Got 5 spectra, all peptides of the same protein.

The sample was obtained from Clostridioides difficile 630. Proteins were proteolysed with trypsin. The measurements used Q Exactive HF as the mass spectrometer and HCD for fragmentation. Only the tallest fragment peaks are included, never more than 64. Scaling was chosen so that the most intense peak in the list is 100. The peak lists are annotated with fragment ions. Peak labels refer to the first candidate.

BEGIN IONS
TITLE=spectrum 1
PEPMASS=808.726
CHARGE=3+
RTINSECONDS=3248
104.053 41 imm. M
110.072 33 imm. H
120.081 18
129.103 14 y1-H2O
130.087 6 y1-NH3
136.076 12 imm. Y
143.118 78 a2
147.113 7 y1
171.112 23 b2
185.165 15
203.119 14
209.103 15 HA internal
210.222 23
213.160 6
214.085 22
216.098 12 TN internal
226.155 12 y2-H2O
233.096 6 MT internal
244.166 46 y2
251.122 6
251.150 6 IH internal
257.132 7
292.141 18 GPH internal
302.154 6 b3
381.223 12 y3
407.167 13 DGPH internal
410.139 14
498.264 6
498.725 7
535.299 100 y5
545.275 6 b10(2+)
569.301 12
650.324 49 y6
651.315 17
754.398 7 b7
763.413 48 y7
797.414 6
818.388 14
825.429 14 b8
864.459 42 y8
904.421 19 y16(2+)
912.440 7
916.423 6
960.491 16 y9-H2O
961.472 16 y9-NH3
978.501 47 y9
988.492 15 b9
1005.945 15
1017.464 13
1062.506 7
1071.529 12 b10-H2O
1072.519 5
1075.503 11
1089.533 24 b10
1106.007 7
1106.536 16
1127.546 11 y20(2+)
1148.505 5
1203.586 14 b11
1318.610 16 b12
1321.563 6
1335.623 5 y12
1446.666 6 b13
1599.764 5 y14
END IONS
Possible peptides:
1) GLMTTIHAYTNDQNTLDGPHPK - 0.99

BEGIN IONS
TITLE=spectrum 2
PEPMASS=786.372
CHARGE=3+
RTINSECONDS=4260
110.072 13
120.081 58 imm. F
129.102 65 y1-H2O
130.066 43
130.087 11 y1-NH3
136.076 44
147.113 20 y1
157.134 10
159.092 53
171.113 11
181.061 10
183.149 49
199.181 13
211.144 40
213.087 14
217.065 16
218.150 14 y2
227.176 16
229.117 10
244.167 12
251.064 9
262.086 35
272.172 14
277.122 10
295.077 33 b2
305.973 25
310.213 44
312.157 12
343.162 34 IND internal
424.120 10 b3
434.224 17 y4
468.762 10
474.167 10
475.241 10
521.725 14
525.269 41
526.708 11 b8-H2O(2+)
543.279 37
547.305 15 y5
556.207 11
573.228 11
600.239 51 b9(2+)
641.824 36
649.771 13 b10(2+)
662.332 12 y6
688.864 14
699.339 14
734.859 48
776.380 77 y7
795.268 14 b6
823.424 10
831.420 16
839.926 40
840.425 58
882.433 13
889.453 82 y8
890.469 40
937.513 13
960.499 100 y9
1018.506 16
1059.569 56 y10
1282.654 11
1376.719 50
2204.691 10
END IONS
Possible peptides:
1) M[+15.9949]M[+15.9949]EQQDKFEVVAINDLTDAK - 0.99

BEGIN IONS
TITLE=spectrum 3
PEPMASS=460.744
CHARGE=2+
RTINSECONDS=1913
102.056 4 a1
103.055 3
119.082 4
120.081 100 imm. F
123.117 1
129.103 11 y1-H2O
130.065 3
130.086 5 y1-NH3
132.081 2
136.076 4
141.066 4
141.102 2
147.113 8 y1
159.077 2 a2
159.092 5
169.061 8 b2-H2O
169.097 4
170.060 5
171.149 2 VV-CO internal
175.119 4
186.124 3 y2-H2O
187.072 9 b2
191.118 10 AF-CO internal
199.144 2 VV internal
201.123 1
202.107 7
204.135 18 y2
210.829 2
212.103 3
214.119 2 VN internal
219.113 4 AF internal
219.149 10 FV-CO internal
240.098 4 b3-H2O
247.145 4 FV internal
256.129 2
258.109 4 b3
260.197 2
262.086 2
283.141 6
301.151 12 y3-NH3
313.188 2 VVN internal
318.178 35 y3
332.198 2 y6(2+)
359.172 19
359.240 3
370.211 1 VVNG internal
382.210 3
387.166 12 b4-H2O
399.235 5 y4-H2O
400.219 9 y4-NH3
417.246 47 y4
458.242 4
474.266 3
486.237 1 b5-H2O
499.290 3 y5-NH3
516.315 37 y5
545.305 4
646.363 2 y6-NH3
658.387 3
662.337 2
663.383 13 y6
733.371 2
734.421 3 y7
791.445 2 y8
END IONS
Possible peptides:
1) EGAFVVNGK - 0.99

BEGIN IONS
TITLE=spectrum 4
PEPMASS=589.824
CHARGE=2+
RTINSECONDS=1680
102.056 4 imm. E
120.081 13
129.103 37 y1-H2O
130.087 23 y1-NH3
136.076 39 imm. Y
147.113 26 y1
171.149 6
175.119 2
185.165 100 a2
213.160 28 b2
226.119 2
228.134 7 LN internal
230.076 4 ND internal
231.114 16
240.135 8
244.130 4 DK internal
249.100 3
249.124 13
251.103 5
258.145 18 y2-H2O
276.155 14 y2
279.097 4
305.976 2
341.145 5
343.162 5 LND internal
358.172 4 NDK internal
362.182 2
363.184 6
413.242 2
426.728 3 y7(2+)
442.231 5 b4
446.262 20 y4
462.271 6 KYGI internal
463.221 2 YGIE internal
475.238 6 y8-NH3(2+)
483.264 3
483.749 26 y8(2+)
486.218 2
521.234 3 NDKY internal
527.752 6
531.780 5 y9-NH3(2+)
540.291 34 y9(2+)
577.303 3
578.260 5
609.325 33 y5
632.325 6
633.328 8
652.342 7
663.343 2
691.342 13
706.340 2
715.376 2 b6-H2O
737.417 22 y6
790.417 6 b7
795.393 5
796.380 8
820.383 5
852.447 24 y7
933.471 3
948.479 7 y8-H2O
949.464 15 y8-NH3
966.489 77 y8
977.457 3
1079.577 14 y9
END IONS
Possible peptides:
1) VLNDKYGIEK - 0.99

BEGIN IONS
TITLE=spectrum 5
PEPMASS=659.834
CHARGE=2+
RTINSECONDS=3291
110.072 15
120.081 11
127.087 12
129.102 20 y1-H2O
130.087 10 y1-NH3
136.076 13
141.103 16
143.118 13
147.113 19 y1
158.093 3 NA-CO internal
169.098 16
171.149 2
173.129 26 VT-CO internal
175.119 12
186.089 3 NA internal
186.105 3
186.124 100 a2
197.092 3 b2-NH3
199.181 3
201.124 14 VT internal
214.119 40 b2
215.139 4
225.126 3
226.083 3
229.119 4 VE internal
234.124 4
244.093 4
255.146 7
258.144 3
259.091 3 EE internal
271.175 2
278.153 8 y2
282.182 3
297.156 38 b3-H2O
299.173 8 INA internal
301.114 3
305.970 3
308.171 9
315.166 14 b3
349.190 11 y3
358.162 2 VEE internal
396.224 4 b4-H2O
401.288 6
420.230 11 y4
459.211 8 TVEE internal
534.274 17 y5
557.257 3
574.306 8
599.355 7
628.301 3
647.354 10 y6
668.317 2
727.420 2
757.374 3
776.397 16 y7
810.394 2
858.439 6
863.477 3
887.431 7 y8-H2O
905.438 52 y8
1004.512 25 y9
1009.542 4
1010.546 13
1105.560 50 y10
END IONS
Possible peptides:
1) NVTVEEINAAMK - 0.99

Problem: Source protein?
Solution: Glyceraldehyde-3-phosphate dehydrogenase (gapA, Q181T9).

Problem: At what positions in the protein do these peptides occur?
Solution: MMEQQDKFEVVAINDLTDAK (20-39), EGAFVVNGK (62-70), VLNDKYGIEK (162-171), GLMTTIHAYTNDQNTLDGPHPK (172-193), NVTVEEINAAMK (252-263).

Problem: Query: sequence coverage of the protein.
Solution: The protein has 335 residues and they cover 73 of them (22%).